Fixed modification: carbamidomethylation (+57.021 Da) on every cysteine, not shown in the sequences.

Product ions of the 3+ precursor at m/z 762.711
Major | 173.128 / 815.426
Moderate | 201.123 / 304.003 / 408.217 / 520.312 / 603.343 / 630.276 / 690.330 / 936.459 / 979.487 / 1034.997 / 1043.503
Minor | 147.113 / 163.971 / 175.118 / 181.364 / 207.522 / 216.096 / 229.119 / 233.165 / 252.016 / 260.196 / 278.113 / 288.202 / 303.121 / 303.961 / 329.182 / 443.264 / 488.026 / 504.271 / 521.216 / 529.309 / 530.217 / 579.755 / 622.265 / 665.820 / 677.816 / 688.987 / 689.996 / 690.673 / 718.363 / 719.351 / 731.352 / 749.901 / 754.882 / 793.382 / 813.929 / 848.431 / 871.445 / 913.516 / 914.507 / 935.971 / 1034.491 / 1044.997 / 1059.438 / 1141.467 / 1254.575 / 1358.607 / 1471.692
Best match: TVQSEDEARQDVIPDVEISR
Conf.: near certain, 99%
Other possibilities: none found
Elemental formula: C94H156N28O38 | Theoretical neutral mass: 2285.1135 Da | Intensity explained: 58% | Bonds covered: 12 of 19 | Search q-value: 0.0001 | Taxon: Bos taurus | Neutral mass: 2285.111 Da
Fragment assignments: 173.128 [a2], 175.118 [y1], 201.123 [b2], 216.096 [internal QS], 229.119 [internal VE], 329.182 [b3], 408.217 [y7++], 504.271 [y4], 603.343 [y5], 630.276 [b11++], 718.363 [y6], 813.929 [y14++], 815.426 [y7], 871.445 [y15++], 935.971 [y16++], 979.487 [y17++], 1034.491 [y18-H2O++], 1034.997 [y18-NH3++], 1043.503 [y18++], 1358.607 [b12], 1471.692 [b13]

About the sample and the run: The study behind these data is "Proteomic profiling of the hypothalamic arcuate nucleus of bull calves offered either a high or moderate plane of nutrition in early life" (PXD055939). Sample species: Bos taurus. Sample conditions: material: hypothalamic arcuate nucleus. The protein sample was treated with trypsin for digestion. Mass spectrometer: Q Exactive HF. Fragmentation method: HCD.